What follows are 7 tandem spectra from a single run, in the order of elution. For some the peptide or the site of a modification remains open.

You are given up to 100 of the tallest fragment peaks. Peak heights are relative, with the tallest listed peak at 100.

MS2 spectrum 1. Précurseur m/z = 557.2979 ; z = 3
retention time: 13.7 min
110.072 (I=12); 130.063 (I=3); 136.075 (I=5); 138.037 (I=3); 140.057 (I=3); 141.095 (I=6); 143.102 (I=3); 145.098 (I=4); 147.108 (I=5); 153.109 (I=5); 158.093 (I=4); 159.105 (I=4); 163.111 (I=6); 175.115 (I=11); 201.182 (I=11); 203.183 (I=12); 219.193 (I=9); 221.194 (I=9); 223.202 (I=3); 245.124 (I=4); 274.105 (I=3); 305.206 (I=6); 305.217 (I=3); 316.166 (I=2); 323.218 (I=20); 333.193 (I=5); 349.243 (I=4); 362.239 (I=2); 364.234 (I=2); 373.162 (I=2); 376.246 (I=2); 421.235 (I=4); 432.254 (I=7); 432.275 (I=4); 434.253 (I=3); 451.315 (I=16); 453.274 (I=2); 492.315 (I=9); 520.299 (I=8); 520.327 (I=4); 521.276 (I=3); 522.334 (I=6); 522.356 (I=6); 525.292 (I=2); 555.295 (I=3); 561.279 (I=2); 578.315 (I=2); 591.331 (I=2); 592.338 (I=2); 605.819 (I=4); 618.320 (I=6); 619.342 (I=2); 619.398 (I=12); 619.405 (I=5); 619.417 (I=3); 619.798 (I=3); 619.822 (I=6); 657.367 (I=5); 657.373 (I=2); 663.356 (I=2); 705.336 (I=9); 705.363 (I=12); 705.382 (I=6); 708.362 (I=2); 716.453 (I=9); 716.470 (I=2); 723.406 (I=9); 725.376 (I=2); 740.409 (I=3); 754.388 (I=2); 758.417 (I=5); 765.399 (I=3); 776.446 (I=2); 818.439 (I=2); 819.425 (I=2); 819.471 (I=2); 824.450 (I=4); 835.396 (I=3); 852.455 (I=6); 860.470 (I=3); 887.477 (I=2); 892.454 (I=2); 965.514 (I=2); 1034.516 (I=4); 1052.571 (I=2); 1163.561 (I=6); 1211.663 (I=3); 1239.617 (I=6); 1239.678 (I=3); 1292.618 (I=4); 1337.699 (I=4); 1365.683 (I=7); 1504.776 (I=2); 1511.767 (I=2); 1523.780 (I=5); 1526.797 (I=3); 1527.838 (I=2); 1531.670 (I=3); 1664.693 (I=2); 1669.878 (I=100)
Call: [iTRAQ8plex]-FRDEISGEVASR (prob. 0.90)
Assigned peaks: 1669.878 -> parent+ | 705.363 -> y7+ | 723.406 -> b3+ | 432.254 -> y4+ | 618.320 -> y6+ | 852.455 -> b4+ | 619.822 -> b8++ | 333.193 -> y3+ | 158.093 -> y1-NH3+ | 1337.699 -> b9+ | 245.124 -> y2-NH3+ | 555.295 -> b7++ | 1052.571 -> b6+ | 818.439 -> y8+ | 316.166 -> y3-NH3+

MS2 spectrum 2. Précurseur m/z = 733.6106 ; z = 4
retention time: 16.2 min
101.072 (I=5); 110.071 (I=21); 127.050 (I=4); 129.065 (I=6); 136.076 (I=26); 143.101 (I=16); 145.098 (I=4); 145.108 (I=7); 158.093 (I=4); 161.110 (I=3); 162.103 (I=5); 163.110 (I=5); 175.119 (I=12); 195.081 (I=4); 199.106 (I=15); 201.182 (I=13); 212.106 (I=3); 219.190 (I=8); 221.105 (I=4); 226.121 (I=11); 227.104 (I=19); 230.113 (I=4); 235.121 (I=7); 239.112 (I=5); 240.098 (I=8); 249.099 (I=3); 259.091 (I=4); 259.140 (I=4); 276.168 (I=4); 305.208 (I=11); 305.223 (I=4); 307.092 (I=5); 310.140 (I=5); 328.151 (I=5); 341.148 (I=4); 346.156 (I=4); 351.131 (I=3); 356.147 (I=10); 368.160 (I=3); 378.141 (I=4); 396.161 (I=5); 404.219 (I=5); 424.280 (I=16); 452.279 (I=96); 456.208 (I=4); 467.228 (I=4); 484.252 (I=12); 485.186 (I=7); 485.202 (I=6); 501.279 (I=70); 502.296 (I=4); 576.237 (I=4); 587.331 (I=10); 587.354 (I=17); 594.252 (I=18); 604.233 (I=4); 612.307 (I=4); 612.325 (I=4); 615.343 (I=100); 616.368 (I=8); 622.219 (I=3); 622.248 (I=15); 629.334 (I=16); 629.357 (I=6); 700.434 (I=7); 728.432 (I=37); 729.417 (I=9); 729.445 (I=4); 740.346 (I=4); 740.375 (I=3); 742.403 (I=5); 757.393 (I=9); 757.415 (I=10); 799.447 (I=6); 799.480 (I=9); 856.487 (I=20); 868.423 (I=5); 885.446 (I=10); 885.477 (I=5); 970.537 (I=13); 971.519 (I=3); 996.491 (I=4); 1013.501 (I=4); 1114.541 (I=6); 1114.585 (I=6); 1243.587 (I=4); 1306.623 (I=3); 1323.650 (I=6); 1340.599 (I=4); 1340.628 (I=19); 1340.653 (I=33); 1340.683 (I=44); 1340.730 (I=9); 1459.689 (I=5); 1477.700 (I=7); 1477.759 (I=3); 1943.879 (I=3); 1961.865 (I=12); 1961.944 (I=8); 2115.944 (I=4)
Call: [iTRAQ8plex]-FYLAGNPEEEHPETQQQQPQTR (prob. 0.99)
Assigned peaks: 615.343 -> b2+ | 452.279 -> b1+ | 501.279 -> y4+ | 728.432 -> b3+ | 1340.653 -> y11+ | 136.076 -> Y immonium | 110.071 -> H immonium | 856.487 -> b5+ | 227.104 -> internal-PE | 587.354 -> a2+ | 629.334 -> y5+ | 424.280 -> a1+ | 622.248 -> internal-PEEEH | 199.106 -> internal-PE-CO | 970.537 -> b6+ | 484.252 -> y4-NH3+ | 1961.865 -> y16+ | 175.119 -> y1+ | 885.446 -> y7+ | 356.147 -> internal-PEE | 799.480 -> b4+ | 757.393 -> y6+ | 1477.700 -> y12+ | 700.434 -> a3+ | 485.186 -> internal-PEEE | 1323.650 -> y11-NH3+ | 1114.541 -> y9+ | 129.065 -> internal-AG | 1459.689 -> y12-H2O+ | 310.140 -> internal-PET-H2O | 328.151 -> internal-PET | 868.423 -> y7-NH3+ | 101.072 -> Q immonium | 404.219 -> y3+ | 276.168 -> y2+ | 259.140 -> y2-NH3+ | 230.113 -> internal-TQ | 1243.587 -> y10+ | 456.208 -> internal-PETQ | 612.307 -> y5-NH3+ | 996.491 -> y8-NH3+ | 2115.944 -> y18-NH3+ | 158.093 -> y1-NH3+ | 1013.501 -> y8+ | 259.091 -> internal-EE | 740.375 -> y6-NH3+ | 1943.879 -> y16-H2O+

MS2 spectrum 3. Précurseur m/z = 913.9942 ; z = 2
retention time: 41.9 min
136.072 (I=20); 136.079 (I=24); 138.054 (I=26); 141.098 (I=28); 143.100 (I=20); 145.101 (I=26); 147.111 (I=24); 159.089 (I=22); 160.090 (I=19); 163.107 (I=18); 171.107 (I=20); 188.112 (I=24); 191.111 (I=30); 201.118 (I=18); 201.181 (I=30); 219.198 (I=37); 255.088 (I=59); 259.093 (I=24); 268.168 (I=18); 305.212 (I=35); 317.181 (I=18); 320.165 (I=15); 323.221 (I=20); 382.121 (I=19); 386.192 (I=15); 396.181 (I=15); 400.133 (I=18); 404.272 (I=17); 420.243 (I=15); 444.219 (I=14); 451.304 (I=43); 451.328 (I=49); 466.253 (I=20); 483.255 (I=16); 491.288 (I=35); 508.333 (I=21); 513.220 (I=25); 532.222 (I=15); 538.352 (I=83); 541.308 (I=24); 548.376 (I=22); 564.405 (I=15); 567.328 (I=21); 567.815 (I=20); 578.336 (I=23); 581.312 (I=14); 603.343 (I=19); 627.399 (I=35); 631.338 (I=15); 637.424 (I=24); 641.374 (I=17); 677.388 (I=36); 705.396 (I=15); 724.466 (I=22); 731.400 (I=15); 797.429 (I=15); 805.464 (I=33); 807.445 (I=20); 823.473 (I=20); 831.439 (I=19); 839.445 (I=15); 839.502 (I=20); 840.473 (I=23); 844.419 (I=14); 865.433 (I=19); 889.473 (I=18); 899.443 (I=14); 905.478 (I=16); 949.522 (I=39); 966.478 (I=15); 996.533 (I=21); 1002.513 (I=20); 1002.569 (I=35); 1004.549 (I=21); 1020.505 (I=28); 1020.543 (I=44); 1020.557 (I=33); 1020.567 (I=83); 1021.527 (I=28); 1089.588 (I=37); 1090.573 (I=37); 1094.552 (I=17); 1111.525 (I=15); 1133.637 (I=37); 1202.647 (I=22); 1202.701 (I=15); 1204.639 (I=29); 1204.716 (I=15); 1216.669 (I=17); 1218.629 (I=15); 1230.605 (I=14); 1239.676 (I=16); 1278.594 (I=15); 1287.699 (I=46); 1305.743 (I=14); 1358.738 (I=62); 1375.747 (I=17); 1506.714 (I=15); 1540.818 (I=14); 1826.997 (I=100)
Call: no peptide assigned

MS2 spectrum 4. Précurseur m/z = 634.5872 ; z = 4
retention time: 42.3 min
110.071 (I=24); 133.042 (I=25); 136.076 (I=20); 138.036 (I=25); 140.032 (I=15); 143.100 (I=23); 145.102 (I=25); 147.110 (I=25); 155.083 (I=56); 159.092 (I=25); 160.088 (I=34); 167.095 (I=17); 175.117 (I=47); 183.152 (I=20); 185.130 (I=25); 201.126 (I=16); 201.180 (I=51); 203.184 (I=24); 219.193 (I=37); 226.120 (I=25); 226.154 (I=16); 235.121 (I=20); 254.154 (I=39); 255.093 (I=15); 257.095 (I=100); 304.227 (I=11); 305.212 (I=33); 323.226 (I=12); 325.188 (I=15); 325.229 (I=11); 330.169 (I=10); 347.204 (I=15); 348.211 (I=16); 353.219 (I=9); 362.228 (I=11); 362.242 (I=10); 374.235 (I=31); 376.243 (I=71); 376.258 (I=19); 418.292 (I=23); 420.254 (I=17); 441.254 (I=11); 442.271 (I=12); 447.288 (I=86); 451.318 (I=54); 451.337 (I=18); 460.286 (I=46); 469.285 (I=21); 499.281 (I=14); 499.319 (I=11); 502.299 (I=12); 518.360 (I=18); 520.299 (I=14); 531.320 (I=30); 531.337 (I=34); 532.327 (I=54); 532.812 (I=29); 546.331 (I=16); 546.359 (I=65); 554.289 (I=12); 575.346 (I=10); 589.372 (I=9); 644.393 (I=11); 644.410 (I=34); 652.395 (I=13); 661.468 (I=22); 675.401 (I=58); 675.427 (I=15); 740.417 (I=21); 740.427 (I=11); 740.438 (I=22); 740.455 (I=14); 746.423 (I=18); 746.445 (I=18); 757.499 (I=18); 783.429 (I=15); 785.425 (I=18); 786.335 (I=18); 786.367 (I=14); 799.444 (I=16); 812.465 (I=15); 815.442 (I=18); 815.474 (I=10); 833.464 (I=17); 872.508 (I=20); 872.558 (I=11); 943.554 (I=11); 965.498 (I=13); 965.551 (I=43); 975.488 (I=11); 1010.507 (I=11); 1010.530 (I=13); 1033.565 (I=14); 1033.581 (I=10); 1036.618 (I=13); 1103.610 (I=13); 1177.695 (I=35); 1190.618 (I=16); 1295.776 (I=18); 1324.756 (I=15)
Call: [iTRAQ8plex]-AAVEASC[Carbamidomethyl]PGVVSC[Carbamidomethyl]ADILALATR (prob. 0.99)
Assigned peaks: 447.288 -> b2+ | 376.243 -> b1+ | 546.359 -> b3+ | 675.401 -> b4+ | 175.117 -> y1+ | 460.286 -> y4+ | 644.410 -> y6+ | 305.212 -> intact tag | 531.320 -> y5+ | 133.042 -> C(cam) immonium | 872.508 -> y8+ | 518.360 -> a3+ | 757.499 -> y7+ | 746.445 -> b5+ | 815.442 -> b6-H2O+ | 833.464 -> b6+ | 1190.618 -> y11+ | 347.204 -> y3+ | 740.455 -> y7-NH3+ | 442.271 -> y4-H2O+ | 975.488 -> b7-H2O+ | 943.554 -> y9+ | 353.219 -> internal-PGVV

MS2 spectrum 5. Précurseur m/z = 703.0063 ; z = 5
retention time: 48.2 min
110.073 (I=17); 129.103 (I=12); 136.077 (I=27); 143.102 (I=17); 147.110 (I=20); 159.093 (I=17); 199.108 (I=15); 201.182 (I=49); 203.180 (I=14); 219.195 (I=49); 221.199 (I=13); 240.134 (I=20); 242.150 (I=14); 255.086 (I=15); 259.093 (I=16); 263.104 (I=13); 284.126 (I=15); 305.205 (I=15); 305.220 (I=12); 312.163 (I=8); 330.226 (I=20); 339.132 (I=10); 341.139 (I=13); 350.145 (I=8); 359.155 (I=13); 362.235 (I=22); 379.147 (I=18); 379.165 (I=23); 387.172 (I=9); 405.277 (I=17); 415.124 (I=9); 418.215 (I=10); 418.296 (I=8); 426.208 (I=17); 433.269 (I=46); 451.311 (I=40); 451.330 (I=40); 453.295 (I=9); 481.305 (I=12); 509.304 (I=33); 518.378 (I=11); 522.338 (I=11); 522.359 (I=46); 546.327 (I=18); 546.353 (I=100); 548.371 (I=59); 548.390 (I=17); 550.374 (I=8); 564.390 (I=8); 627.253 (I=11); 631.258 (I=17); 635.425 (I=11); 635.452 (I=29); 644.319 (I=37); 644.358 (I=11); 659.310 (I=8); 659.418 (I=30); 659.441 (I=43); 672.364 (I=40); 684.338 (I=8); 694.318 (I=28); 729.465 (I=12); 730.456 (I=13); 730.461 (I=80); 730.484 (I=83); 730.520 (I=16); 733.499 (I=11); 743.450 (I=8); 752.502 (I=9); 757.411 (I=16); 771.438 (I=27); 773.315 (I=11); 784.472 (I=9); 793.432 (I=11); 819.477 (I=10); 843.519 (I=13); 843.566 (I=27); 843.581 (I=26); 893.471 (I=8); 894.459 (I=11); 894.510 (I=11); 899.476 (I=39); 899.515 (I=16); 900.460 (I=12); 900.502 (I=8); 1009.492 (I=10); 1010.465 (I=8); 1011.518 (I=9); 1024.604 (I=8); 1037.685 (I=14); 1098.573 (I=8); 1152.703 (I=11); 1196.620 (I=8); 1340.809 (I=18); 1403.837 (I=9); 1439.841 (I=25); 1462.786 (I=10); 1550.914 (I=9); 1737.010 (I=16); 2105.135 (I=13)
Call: [iTRAQ8plex]-GALIAIFDSGVDPAAAGLQVTSDGK[iTRAQ8plex]PK[iTRAQ8plex] (prob. 0.99)
Assigned peaks: 546.353 -> b3+ | 730.484 -> b5+ | 548.371 -> y2+ | 433.269 -> b2+ | 659.441 -> b4+ | 451.311 -> y1+ | 843.566 -> b6+ | 1439.841 -> y8+ | 362.235 -> b1+ | 240.134 -> internal-PAA | 1340.809 -> y7+ | 405.277 -> a2+ | 284.126 -> internal-DPA | 242.150 -> internal-AGL | 1037.685 -> y4+ | 359.155 -> internal-DSGV | 1152.703 -> y5+ | 784.472 -> y9++ | 1550.914 -> y9-NH3+ | 1024.604 -> y15++

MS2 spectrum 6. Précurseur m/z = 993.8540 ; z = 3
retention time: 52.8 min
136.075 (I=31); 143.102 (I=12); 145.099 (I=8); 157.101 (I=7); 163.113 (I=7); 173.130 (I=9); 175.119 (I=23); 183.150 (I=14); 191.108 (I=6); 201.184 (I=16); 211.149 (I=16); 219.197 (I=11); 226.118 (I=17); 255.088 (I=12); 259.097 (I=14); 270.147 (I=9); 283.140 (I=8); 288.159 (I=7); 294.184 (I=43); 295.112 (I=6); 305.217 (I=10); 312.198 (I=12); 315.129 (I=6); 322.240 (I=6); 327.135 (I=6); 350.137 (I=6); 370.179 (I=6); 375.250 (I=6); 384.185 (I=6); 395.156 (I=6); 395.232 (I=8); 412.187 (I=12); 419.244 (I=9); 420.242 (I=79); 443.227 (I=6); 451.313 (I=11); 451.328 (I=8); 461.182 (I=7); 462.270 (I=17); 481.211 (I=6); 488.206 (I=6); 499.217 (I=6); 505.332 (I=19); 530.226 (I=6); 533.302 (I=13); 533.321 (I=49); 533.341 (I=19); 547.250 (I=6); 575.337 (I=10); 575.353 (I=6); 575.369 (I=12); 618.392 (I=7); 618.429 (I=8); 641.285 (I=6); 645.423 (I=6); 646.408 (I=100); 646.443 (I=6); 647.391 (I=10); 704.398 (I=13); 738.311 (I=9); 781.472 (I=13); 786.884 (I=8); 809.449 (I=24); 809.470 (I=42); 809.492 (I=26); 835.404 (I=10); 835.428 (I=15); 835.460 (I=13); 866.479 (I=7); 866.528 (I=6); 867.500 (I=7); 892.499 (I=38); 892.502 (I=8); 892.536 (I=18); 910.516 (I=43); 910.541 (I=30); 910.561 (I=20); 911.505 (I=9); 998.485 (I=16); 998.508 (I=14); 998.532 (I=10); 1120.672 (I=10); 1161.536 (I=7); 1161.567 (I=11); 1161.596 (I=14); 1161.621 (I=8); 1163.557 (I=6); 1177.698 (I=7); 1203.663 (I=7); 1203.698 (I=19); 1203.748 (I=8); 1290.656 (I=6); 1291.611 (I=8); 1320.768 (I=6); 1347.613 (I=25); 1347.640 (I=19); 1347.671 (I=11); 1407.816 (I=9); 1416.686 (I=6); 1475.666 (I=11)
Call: no reliable match

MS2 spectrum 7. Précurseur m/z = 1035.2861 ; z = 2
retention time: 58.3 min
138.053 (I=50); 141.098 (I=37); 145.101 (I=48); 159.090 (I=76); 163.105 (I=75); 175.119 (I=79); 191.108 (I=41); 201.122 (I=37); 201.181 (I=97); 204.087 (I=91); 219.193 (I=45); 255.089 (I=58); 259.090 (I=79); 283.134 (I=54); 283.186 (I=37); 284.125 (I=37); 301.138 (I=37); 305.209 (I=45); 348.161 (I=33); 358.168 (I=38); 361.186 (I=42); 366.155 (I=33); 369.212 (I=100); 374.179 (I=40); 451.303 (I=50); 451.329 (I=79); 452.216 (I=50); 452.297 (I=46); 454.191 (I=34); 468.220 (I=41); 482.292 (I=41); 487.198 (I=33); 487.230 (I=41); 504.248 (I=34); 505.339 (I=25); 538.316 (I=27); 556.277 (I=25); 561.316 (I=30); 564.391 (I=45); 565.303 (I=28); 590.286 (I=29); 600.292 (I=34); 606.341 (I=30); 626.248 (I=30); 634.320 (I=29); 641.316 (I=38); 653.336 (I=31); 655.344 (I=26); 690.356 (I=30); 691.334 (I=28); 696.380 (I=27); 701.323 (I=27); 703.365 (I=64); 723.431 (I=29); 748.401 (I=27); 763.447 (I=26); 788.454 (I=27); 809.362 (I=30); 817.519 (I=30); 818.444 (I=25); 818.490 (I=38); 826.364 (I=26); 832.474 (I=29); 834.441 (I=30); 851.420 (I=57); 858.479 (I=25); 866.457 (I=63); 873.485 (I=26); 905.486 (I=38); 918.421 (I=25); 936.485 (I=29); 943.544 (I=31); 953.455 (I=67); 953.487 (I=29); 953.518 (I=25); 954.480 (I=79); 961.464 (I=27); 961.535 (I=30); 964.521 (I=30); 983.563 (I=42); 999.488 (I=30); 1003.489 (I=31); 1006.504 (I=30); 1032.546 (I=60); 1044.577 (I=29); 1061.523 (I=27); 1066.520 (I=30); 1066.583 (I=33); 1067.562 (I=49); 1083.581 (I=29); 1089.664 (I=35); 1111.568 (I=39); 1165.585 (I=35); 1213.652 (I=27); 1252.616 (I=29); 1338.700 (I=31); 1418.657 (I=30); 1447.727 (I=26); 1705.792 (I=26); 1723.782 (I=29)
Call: no peptide assigned

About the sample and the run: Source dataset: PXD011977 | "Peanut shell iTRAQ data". Origin (species): Arachis hypogaea. The sample: run type: fraction series; material: shell; extract: high-pH reversed-phase peptide fraction; itraq channels: mixed treatment conditions. The digestion used trypsin. Instrument = TripleTOF 5600.